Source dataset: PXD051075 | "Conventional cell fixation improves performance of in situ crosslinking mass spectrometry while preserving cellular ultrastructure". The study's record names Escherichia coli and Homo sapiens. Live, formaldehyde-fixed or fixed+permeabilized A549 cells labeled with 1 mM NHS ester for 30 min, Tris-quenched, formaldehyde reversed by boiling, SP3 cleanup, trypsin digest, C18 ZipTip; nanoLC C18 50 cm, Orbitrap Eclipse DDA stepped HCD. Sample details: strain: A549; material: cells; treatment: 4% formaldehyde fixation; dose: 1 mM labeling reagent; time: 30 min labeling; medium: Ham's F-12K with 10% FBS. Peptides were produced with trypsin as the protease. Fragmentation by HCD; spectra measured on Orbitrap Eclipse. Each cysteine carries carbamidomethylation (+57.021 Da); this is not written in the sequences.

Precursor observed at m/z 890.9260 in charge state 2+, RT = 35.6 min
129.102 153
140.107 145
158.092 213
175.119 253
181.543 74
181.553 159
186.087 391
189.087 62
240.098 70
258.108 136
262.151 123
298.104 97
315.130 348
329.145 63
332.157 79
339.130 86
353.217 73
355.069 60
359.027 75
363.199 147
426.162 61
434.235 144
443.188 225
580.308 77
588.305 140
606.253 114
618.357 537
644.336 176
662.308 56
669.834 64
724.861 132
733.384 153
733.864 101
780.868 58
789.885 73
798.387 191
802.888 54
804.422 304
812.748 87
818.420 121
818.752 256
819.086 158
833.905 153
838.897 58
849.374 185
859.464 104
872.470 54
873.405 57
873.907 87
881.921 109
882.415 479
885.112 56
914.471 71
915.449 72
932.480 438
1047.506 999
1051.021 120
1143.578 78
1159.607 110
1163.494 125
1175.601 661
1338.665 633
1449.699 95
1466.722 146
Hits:
1) NAEQYKDQADK[Propionyl]ASTR, very likely
Precursor mass error: -0.7 ppm | Cleavages seen: 13 of 14 | Source protein: Myosin-9 (MYH9, P35579) | Position in protein: 1857-1871 | Organism: Homo sapiens | Neutral mass: 1779.837 Da
Fragment annotation: 158.092 -> a2+, 175.119 -> y1+, 186.087 -> b2+, 189.087 -> int. ST, 240.098 -> int. EQ-H2O, 258.108 -> int. EQ, 298.104 -> b3-NH3+, 315.130 -> b3+, 329.145 -> int. AEQ, 363.199 -> y3+, 426.162 -> b4-NH3+, 434.235 -> y4+, 443.188 -> b4+, 588.305 -> y10++, 606.253 -> b5+, 618.357 -> y5+, 669.834 -> y11++, 724.861 -> y12-H2O++, 733.384 -> y6+, 733.864 -> y12++, 798.387 -> y13++, 804.422 -> y7+, 833.905 -> y14++, 849.374 -> b7+, 881.921 -> precursor-H2O++, 882.415 -> precursor-NH3++, 914.471 -> y8-H2O+, 915.449 -> y8-NH3+, 932.480 -> y8+, 1047.506 -> y9+, 1163.494 -> b10+, 1175.601 -> y10+, 1338.665 -> y11+, 1449.699 -> y12-NH3+, 1466.722 -> y12+